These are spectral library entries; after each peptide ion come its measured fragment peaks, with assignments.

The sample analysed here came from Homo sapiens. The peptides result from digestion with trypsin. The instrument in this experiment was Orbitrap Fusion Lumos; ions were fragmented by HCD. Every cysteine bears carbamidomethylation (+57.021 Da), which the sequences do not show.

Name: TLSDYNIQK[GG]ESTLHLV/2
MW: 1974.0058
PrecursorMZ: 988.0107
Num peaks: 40
178.22 75
187.14 100 a2+
215.14 67 b2+
251.15 38 int LH
278.11 20 int YN
302.17 15 b3+
322.61 14
366.13 15 int SDY
368.23 53 y3+
417.20 41 b4+
439.23 16
480.17 27 int SDYN
481.32 16 y4+
552.26 14
562.25 17 b5-H2O+
568.28 23
580.26 15 b5+
593.26 16
669.39 39 y6+
676.29 19 b6-H2O+
790.37 22 b7-NH3+
798.44 54 y7+
807.39 21 b7+
810.41 19
880.94 30 y14++
881.45 28
918.44 18 b8-NH3+
923.50 19
924.49 16
931.01 16
1040.57 76 y8+
1051.55 36
1150.63 32 y9-H2O+
1151.62 62 y9-NH3+
1168.63 84 y9+
1281.71 70 y10+
1395.76 85 y11+
1558.82 22 y12+
1760.89 32 y14+
1761.85 25
Chance of being right: 99%